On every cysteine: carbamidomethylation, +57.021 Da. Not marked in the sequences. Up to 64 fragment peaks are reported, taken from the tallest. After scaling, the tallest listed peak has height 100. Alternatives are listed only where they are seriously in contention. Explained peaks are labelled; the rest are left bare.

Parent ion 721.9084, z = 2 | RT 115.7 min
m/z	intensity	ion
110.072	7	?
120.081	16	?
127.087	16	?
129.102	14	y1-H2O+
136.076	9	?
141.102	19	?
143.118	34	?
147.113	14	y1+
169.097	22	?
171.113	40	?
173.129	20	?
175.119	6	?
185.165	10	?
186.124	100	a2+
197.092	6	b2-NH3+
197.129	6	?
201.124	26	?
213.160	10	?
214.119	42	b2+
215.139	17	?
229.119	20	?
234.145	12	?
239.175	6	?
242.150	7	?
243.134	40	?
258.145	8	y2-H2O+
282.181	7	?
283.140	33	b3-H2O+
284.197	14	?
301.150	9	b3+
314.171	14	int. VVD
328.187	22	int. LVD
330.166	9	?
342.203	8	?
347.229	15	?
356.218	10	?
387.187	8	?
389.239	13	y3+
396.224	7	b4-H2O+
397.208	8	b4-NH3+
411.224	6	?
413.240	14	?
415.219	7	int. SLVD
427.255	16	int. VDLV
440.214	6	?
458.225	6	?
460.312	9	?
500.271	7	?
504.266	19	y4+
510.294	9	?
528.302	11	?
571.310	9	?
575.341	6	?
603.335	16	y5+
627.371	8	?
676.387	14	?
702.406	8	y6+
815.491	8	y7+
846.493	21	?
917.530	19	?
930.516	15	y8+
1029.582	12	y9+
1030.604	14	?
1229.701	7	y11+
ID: NVSLVDLVVDLEK 99%
PTMs: none
Precursor error: -0.4 ppm
Bond coverage: 10 of 12
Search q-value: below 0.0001
From protein: Glyceraldehyde-3-phosphate dehydrogenase 2 (gapA2, P64180)
Residues: 239-251
Species: Staphylococcus aureus
Observed mass: 1441.802 Da
Probable co-eluting peptide: AVLELAGITDILSK [z=2] - b2+ (171.113); y2+ (234.145); b3+ (284.197); y3+ (347.229); b4+ (413.240); y4+ (460.312); y5+ (575.341); y6+ (676.387); y8+ (846.493); y9+ (917.530)

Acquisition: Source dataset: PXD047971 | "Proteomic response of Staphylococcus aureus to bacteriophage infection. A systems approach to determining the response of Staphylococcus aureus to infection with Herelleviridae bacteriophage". Source species: Staphylococcus aureus. Sample conditions: strain: SA191REV (sequence type 239); material: cells; medium: LB. The protein sample was treated with trypsin for digestion. The peptides were measured on Q Exactive HF.